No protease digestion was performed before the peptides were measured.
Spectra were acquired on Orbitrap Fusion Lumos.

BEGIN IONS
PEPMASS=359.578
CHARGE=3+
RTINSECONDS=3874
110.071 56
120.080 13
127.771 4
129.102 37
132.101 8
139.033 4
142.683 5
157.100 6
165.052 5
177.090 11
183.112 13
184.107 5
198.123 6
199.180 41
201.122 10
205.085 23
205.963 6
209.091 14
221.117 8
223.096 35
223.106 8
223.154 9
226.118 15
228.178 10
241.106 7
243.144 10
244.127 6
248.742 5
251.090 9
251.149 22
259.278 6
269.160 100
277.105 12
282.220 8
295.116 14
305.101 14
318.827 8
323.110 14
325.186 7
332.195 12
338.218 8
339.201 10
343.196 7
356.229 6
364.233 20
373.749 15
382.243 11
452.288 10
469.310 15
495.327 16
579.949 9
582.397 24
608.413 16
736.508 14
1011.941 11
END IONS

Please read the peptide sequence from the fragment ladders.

A neutral mass of 1075.712 Da follows from the precursor at m/z 359.578 with charge 3+.

The y-ion series, read from the C-terminus, with a start of 19.018 (water plus a proton):
y1 132.101: +113.083 = L/I
y2 269.160: +137.059 = H
y3 382.243: +113.083 = L/I
y4 495.327: +113.084 = L/I
y5 608.413: +113.086 = L/I
y6 736.508: +128.095 = K
How far from the last y ion to MH+? 340.21 = an open gap

Reading the b ions from the N-terminus, with a proton (1.007) as the start:
b? 469.310: +468.303 = an open gap
b? 582.397: +113.087 = L/I

Partial sequence: (340.21 Da)KLLLHL. L is written for L/I.

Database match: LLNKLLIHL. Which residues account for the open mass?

Gap 340.21 -> LLN (340.211)
The peptide's calculated mass is 1075.712 Da.

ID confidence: 99%
Assignments: 132.101 (y1+ +L); 269.160 (y2+ +H); 382.243 (y3+ +I); 495.327 (y4+ +L); 608.413 (y5+ +L); 736.508 (y6+ +K); 469.310 (b4+); 582.397 (b5+ +L); 251.149 (y2-H2O+); 364.233 (y3-H2O+); 452.288 (b4-NH3+); 199.180 (a2+); 356.229 (internal-LNK); 110.071 (H immonium)